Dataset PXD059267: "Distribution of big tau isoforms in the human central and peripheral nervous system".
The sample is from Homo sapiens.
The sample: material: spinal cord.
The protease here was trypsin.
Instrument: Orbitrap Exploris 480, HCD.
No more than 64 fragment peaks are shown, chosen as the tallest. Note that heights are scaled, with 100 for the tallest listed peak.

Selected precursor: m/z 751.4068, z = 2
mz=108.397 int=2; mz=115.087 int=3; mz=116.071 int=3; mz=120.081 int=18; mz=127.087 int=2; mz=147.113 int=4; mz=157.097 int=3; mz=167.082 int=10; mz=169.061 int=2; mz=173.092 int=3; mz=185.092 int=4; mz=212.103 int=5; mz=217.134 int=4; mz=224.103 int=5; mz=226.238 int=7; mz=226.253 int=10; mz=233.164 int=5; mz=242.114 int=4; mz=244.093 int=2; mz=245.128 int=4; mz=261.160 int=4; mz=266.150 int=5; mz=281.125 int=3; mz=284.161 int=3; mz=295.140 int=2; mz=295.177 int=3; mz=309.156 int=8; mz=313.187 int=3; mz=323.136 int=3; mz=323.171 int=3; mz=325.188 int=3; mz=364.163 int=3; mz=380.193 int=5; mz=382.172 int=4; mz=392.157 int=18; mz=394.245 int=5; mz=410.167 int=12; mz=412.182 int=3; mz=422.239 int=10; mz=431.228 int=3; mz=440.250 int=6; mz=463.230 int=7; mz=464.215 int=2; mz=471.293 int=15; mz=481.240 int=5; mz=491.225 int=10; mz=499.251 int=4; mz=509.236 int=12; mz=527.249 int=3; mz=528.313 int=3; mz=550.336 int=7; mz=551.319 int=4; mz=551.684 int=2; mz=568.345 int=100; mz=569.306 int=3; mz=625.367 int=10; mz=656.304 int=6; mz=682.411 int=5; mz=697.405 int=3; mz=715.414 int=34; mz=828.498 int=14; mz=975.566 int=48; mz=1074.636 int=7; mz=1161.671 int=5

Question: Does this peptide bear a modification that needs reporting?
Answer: No reportable modification.

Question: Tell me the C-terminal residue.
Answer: K, that is, lysine.

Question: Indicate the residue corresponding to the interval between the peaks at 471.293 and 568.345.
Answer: Peak-to-peak difference 97.052; matches proline (P), residue mass 97.053.

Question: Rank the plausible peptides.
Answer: EGGPSVFIFPPNIK [0.99]

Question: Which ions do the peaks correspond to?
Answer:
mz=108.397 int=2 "?"; mz=115.087 int=3 "?"; mz=116.071 int=3 "?"; mz=120.081 int=18 "imm(F)"; mz=127.087 int=2 "?"; mz=147.113 int=4 "y1"; mz=157.097 int=3 "internal-PS-CO"; mz=167.082 int=10 "internal-PS-H2O"; mz=169.061 int=2 "b2-H2O"; mz=173.092 int=3 "?"; mz=185.092 int=4 "internal-PS"; mz=212.103 int=5 "internal-PN"; mz=217.134 int=4 "internal-FP-CO"; mz=224.103 int=5 "internal-GPS-H2O"; mz=226.238 int=7 "?"; mz=226.253 int=10 "?"; mz=233.164 int=5 "internal-FI-CO"; mz=242.114 int=4 "internal-GPS"; mz=244.093 int=2 "b3"; mz=245.128 int=4 "internal-FP"; mz=261.160 int=4 "internal-FI"; mz=266.150 int=5 "internal-PSV-H2O"; mz=281.125 int=3 "?"; mz=284.161 int=3 "internal-PSV"; mz=295.140 int=2 "?"; mz=295.177 int=3 "?"; mz=309.156 int=8 "internal-PPN"; mz=313.187 int=3 "?"; mz=323.136 int=3 "b4-H2O"; mz=323.171 int=3 "?"; mz=325.188 int=3 "internal-PNI"; mz=364.163 int=3 "?"; mz=380.193 int=5 "?"; mz=382.172 int=4 "?"; mz=392.157 int=18 "?"; mz=394.245 int=5 "?"; mz=410.167 int=12 "b5-H2O"; mz=412.182 int=3 "?"; mz=422.239 int=10 "internal-PPNI"; mz=431.228 int=3 "internal-PSVF"; mz=440.250 int=6 "?"; mz=463.230 int=7 "?"; mz=464.215 int=2 "?"; mz=471.293 int=15 "y4"; mz=481.240 int=5 "?"; mz=491.225 int=10 "?"; mz=499.251 int=4 "a6"; mz=509.236 int=12 "b6-H2O"; mz=527.249 int=3 "b6"; mz=528.313 int=3 "?"; mz=550.336 int=7 "?"; mz=551.319 int=4 "y5-NH3"; mz=551.684 int=2 "?"; mz=568.345 int=100 "y5"; mz=569.306 int=3 "?"; mz=625.367 int=10 "?"; mz=656.304 int=6 "b7-H2O"; mz=682.411 int=5 "?"; mz=697.405 int=3 "?"; mz=715.414 int=34 "y6"; mz=828.498 int=14 "y7"; mz=975.566 int=48 "y8"; mz=1074.636 int=7 "y9"; mz=1161.671 int=5 "y10"

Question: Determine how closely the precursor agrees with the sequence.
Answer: Error +0.9 ppm vs. calculated m/z 751.4061.

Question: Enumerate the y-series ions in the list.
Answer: y1, y4, y5, y6, y7, y8, y9 and y10.

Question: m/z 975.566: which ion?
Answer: Ion: y8. m/z: 975.566. Corresponds to the last 8 residues (FIFPPNIK), charge 1+.